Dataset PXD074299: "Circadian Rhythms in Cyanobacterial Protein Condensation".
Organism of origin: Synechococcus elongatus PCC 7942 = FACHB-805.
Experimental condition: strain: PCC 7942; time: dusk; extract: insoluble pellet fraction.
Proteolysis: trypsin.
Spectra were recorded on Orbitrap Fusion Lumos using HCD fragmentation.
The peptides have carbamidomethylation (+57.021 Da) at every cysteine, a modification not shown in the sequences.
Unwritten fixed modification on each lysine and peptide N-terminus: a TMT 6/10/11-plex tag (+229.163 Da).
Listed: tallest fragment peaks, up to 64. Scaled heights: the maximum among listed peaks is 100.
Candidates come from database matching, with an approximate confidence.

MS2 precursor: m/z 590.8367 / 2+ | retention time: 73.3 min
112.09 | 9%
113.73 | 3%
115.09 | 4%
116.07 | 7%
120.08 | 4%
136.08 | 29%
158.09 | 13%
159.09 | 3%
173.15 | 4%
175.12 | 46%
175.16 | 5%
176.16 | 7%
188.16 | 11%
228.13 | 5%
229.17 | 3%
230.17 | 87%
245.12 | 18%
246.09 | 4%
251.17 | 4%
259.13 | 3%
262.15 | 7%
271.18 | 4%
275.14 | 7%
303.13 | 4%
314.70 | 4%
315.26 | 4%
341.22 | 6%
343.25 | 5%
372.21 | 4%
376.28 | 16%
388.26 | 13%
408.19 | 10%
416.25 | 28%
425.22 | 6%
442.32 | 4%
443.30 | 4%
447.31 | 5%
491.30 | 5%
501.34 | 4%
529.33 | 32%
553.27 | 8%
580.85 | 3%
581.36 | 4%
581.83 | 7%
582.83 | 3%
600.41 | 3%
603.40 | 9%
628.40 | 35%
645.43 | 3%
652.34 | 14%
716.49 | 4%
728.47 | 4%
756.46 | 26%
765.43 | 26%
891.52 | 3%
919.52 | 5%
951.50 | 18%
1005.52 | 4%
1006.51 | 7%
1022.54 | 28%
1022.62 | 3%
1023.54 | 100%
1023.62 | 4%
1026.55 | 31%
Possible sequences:
1) WLVQYSR [confident]
Elemental formula: C53[13C]4H86N13[15N]O13
Calculated monoisotopic mass: 1179.6603 Da
Precursor mass error: -1.3 ppm
Explained intensity: 56%
Bonds covered: 6 of 6
From protein: Small ribosomal subunit protein uS7 (rpsG, Q31PV3)
Measured neutral mass: 1179.659 Da
Annotation:
| m/z | ion |
|---|---|
| 175.12 | y1 +R |
| 262.15 | y2 +S |
| 425.22 | y3 +Y |
| 553.27 | y4 +Q |
| 652.34 | y5 +V |
| 765.43 | y6 +L |
| 416.25 | b1 +W |
| 529.33 | b2 +L |
| 628.40 | b3 +V |
| 756.46 | b4 +Q |
| 919.52 | b5 +Y |
| 158.09 | y1-NH3 |
| 245.12 | y2-NH3 |
| 408.19 | y3-NH3 |
| 388.26 | a1 |
| 501.34 | a2 |
| 600.41 | a3 |
| 728.47 | a4 |
| 891.52 | a5 |
| 581.83 | parent-H2O^2+ |
| 228.13 | internal VQ |
| 341.22 | internal LVQ |
| 112.09 | imm. R-NH3 |
| 136.08 | imm. Y |
| 159.09 | imm. W |
| 230.17 | whole tag |